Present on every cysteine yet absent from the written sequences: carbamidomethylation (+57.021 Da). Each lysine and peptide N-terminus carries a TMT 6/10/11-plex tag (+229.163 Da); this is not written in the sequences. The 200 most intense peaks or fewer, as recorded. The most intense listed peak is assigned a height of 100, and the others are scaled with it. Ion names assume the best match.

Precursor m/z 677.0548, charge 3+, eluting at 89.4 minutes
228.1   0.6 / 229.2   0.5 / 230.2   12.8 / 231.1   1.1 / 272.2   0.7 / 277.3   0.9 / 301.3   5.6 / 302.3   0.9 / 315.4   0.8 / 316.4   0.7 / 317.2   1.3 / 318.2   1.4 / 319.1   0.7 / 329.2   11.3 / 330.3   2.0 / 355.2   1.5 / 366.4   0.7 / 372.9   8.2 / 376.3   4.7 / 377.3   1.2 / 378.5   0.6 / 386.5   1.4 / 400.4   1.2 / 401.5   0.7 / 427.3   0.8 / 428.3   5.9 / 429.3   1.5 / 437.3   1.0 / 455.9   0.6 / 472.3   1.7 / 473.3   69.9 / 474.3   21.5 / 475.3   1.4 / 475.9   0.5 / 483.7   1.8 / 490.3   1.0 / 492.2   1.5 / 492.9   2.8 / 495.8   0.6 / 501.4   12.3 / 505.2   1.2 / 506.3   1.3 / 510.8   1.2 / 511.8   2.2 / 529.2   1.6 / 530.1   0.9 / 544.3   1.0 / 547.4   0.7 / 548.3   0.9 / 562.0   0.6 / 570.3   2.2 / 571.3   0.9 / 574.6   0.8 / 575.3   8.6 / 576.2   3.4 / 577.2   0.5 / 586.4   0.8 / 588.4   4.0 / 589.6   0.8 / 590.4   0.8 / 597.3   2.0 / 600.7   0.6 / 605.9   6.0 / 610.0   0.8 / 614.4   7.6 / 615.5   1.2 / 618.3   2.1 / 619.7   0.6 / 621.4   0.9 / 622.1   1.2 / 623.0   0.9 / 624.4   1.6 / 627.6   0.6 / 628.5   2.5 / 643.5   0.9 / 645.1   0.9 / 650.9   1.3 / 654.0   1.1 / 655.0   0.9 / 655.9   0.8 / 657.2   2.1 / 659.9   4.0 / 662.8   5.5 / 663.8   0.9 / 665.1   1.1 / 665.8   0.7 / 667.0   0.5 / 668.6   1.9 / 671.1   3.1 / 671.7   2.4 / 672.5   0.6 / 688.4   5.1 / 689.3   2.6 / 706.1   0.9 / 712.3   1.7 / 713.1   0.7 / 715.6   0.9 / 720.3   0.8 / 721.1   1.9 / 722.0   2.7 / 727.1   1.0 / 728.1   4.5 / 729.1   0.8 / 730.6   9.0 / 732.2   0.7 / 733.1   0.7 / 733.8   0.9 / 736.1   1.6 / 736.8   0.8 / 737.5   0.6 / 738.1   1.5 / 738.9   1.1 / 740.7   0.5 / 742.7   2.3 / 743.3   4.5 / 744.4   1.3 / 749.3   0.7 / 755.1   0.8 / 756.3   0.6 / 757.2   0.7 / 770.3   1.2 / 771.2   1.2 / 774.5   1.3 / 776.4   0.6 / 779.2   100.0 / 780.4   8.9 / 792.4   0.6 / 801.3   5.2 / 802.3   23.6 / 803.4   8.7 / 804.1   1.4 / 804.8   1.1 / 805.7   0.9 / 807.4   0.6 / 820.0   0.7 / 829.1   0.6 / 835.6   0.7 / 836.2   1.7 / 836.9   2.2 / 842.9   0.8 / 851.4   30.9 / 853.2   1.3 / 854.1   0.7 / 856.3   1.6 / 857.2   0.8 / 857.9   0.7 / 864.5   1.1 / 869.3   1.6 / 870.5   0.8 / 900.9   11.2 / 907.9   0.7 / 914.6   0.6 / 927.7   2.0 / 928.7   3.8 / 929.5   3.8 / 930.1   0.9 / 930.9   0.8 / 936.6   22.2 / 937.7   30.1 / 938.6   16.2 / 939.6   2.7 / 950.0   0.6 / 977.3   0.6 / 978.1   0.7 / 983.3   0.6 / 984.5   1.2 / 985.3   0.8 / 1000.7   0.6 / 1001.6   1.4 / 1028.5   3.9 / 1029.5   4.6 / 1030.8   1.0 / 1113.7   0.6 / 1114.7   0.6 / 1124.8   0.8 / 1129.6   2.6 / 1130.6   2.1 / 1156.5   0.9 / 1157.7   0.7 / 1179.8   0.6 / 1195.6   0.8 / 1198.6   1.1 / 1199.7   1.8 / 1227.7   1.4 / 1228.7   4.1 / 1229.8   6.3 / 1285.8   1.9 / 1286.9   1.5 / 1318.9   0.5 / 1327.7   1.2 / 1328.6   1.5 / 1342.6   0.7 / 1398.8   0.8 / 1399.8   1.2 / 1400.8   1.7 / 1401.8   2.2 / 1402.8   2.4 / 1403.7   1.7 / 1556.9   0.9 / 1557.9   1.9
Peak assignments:
mz,ion
376.3,y1 +K
473.3,y2 +P
588.4,y3 +D
372.9,y4^2 +R
501.4,y6^2 +QE
614.4,y8^2 +PE
728.1,y10^2 +LN
801.3,y11^2 +F
851.4,y12^2 +V
329.2,b1 +V
428.3,b2 +V
575.3,b3 +F
688.4,b4 +L
802.3,b5 +N
1028.5,b7 +PE
779.2,b11^2
301.3,a1
377.3,y1 isotope
429.3,b2 isotope
474.3,y2 isotope
576.2,b3 isotope
589.6,y3 isotope
689.3,b4 isotope
803.4,b5 isotope
ID: VVFLNPEQERDPK
Est. probability: 99%
Elemental formula: C86[13C]8H151N21[15N]2O26
Calculated monoisotopic mass: 2028.1410 Da
Explained intensity: 51%
Organism: Paratrimastix pyriformis
Residues the ladder does not order: P6-E7, Q8-E9

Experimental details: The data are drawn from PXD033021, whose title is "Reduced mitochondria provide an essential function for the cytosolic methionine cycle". The sample originates from Paratrimastix pyriformis. Recorded for this sample: material: cells; tmt channels: differential centrifugation subcellular fractions (LOPIT). The enzyme used for digestion was trypsin. MS/MS on Orbitrap Fusion, fragmentation by CID. Fragment tolerance: 0.5 m/z.